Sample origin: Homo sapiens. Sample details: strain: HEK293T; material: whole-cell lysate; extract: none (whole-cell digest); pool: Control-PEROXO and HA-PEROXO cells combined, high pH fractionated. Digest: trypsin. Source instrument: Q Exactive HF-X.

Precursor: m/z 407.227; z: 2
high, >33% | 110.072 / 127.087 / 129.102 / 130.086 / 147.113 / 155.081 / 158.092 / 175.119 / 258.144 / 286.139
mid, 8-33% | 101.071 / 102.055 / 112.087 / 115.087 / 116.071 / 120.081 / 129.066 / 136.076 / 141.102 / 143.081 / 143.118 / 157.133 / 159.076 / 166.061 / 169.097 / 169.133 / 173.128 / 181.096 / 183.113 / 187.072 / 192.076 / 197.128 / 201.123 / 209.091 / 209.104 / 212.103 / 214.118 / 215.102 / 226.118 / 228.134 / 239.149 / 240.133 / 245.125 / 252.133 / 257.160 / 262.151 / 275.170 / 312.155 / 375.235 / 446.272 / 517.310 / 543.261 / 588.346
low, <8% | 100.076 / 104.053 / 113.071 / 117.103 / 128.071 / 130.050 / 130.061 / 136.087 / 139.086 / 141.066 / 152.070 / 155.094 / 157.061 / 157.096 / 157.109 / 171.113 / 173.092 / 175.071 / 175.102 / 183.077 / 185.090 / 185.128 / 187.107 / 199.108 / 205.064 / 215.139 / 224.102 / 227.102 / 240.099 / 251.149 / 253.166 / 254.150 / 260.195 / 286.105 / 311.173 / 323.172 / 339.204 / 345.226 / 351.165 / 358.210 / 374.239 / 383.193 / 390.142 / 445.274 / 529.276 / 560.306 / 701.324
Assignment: GPVDAVQK (0.99)
Chemical formula: C35H60N10O12 | Cleavages seen: 6 of 7 | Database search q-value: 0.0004 | Taxon: Homo sapiens | Neutral mass: 812.439 Da | Residues the ladder does not order: G1-P2
Peak identities: 101.071: imm(Q), 127.087: a2, 129.102: y1-H2O, 130.086: y1-NH3, 147.113: y1, 155.081: b2, 254.150: b3, 257.160: y2-H2O, 258.144: y2-NH3, 275.170: y2, 286.139: int VDA, 312.155: int PVD, 351.165: b4-H2O, 374.239: y3, 383.193: int PVDA, 445.274: y4, 560.306: y5